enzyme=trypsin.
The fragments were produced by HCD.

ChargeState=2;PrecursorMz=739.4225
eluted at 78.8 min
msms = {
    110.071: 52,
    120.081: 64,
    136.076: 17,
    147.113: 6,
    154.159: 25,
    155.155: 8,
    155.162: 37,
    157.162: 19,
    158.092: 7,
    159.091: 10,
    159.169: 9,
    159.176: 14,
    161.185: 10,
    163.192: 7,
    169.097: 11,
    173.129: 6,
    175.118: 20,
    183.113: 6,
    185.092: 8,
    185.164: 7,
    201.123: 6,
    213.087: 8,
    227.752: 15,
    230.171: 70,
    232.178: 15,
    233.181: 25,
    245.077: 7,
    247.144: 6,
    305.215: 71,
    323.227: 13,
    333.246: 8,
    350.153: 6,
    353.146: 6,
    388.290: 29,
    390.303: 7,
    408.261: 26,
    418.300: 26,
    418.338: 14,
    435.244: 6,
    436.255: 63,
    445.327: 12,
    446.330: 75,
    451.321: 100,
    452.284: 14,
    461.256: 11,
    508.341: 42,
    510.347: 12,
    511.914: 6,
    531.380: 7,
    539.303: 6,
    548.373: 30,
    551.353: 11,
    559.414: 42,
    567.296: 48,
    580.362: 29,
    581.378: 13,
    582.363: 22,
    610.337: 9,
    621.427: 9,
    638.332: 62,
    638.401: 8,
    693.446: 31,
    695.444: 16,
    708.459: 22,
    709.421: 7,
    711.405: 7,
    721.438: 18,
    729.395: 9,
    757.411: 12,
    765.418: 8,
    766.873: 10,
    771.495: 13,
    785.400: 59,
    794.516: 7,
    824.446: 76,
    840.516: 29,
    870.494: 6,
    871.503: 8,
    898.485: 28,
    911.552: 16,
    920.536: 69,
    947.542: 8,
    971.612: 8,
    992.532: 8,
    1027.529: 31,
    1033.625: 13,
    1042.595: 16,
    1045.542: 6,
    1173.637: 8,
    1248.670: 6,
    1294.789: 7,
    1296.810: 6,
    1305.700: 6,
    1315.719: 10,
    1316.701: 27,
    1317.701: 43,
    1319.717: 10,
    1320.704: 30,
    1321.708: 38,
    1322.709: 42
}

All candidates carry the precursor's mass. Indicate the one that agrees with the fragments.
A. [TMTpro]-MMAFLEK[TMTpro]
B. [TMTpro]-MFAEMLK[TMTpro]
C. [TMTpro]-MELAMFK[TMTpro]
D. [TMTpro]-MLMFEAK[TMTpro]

Candidate A: [TMTpro]-MMAFLEK[TMTpro]. b and y ions that find a matching peak: 12 for A, 5 for B, 4 for C and 4 for D.

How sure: 0.99
Identified fragments: y1 = 451.32, y2 = 580.36, y3 = 693.45, y4 = 840.52, y5 = 911.55, y6 = 1042.60, b1 = 436.26, b2 = 567.30, b3 = 638.33, b4 = 785.40, b5 = 898.49, b6 = 1027.53, a1 = 408.26, a2 = 539.30, a3 = 610.34, a4 = 757.41, a5 = 870.49, int. MAF = 350.15, immonium F = 120.08, intact tag = 305.22
Probable second peptide in the scan: [TMTpro]-FVGTDPASDEVVLMK[TMTpro] (3+, m/z 739.41): b2 = 551.35, y2 = 582.36, y3 = 695.44, b4 = 709.42, y4 = 794.52, b5 = 824.45, b7 = 992.53